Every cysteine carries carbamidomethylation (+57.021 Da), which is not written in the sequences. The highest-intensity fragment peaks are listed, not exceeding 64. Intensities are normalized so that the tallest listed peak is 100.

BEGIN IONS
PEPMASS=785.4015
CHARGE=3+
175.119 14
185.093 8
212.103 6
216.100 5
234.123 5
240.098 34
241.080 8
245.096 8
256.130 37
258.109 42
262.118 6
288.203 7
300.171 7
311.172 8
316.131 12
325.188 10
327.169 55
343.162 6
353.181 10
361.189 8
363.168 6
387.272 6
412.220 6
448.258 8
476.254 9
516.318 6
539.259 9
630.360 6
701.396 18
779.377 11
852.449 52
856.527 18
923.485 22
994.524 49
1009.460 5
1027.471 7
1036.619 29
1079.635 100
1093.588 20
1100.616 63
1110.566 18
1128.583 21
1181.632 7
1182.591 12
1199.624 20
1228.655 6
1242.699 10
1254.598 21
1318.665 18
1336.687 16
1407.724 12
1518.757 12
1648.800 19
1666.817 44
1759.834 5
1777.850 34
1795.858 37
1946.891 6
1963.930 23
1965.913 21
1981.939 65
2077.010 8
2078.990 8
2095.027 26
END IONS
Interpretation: PKADPTDSSQVGAPM(ox)AGVLVELR - strong
Mods: oxidation on M15
Molecular formula: C100H168N28O35S
Bond coverage: 7 of 22
Neutral mass: 2353.183 Da
Peak assignments: y1 at 175.119; y2 at 288.203; b4 at 412.220; y4 at 516.318; y8 at 856.527; b10-18 at 1009.460; b10 at 1027.471; y10-64 at 1036.619; y10 at 1100.616; b13 at 1254.598

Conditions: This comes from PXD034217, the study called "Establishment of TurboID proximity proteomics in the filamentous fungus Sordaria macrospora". Sampled organism(s): Sordaria macrospora. Sample conditions: material: mycelium; medium: Sordaria Westergaard's medium with 50 nM biotin and 40 mg/L arginine; time: 4 days growth; treatment: biotin boost 10 µM, 30 min; extract: biotin affinity purification (Strep-Tactin). enzyme=trypsin. Measured on Q Exactive HF. Processing: isotope clusters collapsed and converted to charge 1; other peaks left as measured.